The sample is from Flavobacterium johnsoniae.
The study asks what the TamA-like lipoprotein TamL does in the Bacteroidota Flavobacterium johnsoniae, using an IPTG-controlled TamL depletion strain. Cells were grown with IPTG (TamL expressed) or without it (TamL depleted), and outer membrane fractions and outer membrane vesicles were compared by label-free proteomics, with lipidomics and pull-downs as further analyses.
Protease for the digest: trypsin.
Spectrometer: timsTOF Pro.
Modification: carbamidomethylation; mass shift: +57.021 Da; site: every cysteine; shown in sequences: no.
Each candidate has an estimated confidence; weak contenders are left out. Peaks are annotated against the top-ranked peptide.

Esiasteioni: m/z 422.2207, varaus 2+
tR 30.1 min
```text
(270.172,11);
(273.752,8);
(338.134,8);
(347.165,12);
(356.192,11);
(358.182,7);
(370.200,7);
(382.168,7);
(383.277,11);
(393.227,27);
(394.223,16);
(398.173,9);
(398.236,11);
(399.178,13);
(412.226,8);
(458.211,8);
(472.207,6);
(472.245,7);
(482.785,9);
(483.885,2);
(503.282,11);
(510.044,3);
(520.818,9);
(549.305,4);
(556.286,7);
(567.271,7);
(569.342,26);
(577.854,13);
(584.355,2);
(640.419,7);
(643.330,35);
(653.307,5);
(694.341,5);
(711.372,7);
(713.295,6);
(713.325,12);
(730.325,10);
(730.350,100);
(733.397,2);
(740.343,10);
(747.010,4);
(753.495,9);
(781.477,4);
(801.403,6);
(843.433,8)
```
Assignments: 338.13 = int(SSY), 393.23 = y3, 398.17 = int(SYF), 556.29 = y4, 643.33 = y5, 713.33 = y6-NH3, 730.35 = y6, 843.43 = parent
Likeliest peptide: LSSYFAR [secure]
Calculated monoisotopic mass: 842.4287 Da | Mass error: -2.1 ppm | Backbone bonds with an ion: 4 of 6 | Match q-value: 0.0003 | Precursor neutral mass: 842.427 Da